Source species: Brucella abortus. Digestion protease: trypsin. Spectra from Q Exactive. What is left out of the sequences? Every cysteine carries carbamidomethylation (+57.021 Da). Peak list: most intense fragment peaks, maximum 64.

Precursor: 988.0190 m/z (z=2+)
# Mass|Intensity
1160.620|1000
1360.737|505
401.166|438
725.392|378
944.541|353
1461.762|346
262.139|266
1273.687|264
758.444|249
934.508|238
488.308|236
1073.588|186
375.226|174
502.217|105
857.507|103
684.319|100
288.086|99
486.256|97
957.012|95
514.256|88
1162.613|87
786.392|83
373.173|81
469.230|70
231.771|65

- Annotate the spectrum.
  262.139 (y2), 375.226 (y3), 488.308 (y4), 758.444 (y7), 857.507 (y8), 944.541 (y9), 1073.588 (y10), 1160.620 (y11), 1273.687 (y12), 1360.737 (y13), 1461.762 (y14), 401.166 (b4), 514.256 (b5), 684.319 (b7-H2O), 373.173 (a4), 486.256 (a5)

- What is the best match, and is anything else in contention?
  #1 IGDDLTSISESVGNVLIDK, 0.99

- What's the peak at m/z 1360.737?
  At m/z 1360.737 the ion is y13, which denotes the last 13 residues (SISESVGNVLIDK), charge 1+.

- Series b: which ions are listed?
  b4 and b5.

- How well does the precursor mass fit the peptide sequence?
  With a calculated m/z of 988.0151, the error comes to +3.9 ppm.